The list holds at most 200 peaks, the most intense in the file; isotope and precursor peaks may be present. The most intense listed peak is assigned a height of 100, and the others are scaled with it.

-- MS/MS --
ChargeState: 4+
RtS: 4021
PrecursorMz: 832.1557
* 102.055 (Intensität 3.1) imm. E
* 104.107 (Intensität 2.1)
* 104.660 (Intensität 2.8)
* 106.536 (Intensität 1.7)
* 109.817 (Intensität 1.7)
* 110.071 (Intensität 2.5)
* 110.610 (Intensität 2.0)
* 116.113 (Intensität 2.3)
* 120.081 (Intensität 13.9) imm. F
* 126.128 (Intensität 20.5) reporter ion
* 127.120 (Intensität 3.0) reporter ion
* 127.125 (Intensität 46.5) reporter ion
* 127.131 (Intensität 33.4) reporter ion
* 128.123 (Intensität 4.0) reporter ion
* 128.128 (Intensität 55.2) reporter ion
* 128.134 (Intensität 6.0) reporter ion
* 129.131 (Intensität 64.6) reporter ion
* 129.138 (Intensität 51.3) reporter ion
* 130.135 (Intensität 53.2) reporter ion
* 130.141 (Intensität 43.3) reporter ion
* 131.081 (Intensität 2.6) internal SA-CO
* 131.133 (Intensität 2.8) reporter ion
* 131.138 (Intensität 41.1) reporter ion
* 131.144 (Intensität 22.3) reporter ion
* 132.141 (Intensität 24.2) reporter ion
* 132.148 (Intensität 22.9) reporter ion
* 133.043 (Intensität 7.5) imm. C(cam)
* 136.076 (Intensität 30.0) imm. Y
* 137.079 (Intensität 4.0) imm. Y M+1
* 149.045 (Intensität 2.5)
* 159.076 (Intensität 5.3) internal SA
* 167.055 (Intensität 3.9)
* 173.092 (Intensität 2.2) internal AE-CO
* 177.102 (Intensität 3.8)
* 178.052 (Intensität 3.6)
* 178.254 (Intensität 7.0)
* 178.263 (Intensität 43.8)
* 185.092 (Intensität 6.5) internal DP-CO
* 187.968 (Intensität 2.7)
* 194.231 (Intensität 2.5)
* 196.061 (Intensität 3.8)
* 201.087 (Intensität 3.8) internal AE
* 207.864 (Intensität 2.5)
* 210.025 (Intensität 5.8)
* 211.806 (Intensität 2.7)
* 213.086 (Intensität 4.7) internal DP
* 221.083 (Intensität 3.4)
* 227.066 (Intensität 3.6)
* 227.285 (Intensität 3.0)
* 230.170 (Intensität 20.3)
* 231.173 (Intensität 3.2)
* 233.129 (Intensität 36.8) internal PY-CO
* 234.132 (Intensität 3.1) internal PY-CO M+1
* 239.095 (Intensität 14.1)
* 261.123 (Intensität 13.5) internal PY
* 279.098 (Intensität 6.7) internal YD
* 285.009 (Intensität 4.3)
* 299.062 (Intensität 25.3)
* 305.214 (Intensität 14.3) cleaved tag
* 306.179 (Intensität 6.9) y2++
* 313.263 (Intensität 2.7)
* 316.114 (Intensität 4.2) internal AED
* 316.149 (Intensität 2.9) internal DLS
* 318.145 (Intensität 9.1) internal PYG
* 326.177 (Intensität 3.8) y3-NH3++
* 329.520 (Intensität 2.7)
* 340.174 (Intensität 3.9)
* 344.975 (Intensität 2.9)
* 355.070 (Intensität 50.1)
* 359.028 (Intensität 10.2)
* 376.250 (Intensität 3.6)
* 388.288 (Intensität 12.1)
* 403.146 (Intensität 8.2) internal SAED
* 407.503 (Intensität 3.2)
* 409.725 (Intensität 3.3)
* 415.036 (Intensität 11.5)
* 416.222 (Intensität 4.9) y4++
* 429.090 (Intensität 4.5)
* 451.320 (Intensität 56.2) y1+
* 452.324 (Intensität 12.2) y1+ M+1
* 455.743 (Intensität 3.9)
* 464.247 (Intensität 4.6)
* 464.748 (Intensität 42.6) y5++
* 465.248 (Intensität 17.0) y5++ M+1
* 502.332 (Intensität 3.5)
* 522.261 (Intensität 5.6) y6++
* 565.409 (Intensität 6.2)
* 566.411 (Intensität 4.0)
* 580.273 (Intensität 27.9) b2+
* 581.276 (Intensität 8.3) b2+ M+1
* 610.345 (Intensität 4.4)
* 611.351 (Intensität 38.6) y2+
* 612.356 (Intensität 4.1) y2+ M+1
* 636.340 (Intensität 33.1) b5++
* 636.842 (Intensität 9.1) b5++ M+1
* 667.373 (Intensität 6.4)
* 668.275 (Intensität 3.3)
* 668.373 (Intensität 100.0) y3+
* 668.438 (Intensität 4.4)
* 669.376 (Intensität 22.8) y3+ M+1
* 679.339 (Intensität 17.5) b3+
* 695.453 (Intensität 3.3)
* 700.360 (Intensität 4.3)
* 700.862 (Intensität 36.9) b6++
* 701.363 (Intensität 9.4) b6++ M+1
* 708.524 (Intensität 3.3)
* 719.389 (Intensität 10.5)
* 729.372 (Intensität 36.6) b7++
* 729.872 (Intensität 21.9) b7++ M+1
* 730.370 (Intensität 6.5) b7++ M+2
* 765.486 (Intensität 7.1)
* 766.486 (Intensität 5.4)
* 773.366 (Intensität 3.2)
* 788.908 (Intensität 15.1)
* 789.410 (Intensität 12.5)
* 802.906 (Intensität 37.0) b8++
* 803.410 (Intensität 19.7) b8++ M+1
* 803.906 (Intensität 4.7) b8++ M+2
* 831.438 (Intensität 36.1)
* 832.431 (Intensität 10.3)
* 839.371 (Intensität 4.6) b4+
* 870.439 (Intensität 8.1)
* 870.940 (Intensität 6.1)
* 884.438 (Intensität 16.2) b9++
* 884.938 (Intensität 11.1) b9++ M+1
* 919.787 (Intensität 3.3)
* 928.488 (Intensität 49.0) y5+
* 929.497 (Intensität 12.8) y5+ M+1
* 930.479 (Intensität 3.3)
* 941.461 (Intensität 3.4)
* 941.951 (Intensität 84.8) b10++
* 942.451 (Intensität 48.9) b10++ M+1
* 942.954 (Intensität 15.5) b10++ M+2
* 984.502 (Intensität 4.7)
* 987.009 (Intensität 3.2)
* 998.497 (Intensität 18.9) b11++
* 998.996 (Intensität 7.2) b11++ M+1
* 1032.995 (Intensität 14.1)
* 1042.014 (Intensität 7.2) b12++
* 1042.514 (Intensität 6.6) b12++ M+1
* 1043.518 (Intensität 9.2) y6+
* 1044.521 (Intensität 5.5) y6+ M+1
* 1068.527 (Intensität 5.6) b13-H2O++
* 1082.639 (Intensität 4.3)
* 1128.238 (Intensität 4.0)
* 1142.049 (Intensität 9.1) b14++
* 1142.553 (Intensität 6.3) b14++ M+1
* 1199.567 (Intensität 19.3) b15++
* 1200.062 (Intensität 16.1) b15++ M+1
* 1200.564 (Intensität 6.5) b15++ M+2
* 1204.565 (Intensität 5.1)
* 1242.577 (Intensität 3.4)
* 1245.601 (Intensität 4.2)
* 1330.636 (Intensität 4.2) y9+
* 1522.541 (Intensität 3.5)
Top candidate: (+304.21)-C(+57.02)DVC(+57.02)K(+304.21)EGFYDLSAEDPYGC(+57.02)K(+304.21)
Match confidence: 99%
Not ruled out: n/a
Mods: a TMTpro tag on the N-terminus, carbamidomethylation on C1, carbamidomethylation on C4, a TMTpro tag on K5, carbamidomethylation on C19 and a TMTpro tag on K20; Chemical formula: C126[13C]21H224N28[15N]6O46S3; Theoretical neutral mass: 3324.5923 Da; Bond coverage: 17 of 19; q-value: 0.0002; Source protein: Laminin subunit beta-1 (Lamb1, P02469); Order not fixed by the main ion series: C1-D2, A13-E14

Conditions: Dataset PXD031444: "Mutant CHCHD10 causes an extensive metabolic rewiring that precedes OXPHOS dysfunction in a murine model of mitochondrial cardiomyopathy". The biological source of the sample is Mus musculus. The sample: material: heart. Proteins were cut into peptides with trypsin. Note that the data were acquired on Orbitrap Fusion Lumos with HCD fragmentation.